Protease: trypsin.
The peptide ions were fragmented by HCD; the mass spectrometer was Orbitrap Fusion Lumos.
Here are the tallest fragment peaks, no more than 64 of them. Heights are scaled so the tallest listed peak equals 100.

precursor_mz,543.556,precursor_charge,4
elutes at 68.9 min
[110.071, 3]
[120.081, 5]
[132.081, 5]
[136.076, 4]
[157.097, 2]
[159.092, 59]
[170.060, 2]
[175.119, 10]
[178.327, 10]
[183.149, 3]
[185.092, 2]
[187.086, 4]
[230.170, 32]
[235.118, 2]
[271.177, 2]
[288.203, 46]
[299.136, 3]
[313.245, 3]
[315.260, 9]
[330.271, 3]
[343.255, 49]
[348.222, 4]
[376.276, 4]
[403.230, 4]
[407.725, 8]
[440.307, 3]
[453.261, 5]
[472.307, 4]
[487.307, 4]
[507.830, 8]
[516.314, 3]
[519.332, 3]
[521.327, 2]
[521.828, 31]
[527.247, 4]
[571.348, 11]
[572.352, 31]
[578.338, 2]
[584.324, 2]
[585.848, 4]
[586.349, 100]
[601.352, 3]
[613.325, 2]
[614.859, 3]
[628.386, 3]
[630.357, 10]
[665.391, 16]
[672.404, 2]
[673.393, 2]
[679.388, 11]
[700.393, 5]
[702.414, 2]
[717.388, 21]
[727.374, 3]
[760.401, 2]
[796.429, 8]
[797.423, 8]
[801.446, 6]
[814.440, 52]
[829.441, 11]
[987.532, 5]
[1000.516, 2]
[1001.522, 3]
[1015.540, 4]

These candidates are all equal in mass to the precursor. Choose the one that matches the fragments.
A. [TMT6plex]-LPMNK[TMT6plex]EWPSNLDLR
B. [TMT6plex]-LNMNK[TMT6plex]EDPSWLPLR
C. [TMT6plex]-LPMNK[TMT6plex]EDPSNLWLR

A.

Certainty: 99%
Fragment assignments: int PS-28 at 157.097; imm W at 159.092; y1 at 175.119; int PS at 185.092; cleaved tag at 230.170; y2-17 at 271.177; y2 at 288.203; int PSN at 299.136; a1 at 315.260; b1 at 343.255; y3 at 403.230; y7^2 at 407.725; b2 at 440.307; int NK[TMT6plex] at 472.307; int K[TMT6plex]E at 487.307; y4 at 516.314; b5^2 at 521.828; int PSNLD at 527.247; b3 at 571.348; b6^2 at 586.349; int NK[TMT6plex]E at 601.352; y5-17 at 613.325; y5 at 630.357; b7^2 at 679.388; y6 at 717.388; y7-18 at 796.429; y7-17 at 797.423; y7 at 814.440; int PMNK[TMT6plex]E at 829.441; y8 at 1000.516; y8 isotope at 1001.522